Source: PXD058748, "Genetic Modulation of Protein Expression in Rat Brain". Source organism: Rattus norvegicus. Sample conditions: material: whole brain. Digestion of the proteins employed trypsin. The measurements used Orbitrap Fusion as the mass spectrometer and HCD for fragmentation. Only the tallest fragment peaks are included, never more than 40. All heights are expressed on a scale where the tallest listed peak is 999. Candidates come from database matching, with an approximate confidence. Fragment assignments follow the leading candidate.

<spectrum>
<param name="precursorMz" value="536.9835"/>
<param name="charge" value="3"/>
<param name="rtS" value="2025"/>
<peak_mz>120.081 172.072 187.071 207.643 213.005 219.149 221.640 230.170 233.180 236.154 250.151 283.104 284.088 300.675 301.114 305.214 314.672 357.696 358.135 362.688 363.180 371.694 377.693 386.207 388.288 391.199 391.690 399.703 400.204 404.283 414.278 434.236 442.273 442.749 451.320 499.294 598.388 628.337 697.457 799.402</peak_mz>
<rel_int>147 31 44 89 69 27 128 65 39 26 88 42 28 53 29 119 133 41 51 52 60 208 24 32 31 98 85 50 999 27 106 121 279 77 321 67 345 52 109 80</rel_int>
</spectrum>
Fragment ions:
m/z 400.204: b5(2+)
m/z 598.388: y2
m/z 451.320: y1
m/z 442.273: b1
m/z 371.694: b4(2+)
m/z 120.081: Imm-F
m/z 314.672: b3(2+)
m/z 221.640: b1(2+)
m/z 305.214: whole tag
m/z 697.457: y3
m/z 414.278: a1
m/z 391.199: b5-H2O(2+)
m/z 250.151: b2(2+)
m/z 391.690: b5-NH3(2+)
m/z 799.402: b5
m/z 499.294: b2
m/z 363.180: b4-NH3(2+)
m/z 628.337: b3
m/z 362.688: b4-H2O(2+)
m/z 358.135: internal-GENG
m/z 187.071: internal-GE
m/z 283.104: internal-GEN-H2O
m/z 172.072: internal-NG
m/z 301.114: internal-GEN
Best candidate: (+304.21)-HGENGLVFK(+304.21), high
Elemental formula: C61[13C]14H119N15[15N]4O19
Error: +0.4 ppm
Matched intensity: 82%
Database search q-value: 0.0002
Protein match: Chitobiosyldiphosphodolichol beta-mannosyltransferase (Alg1, D4A5S6)
Position in protein: 403-411
Taxon: Rattus norvegicus
Precursor neutral mass: 1607.929 Da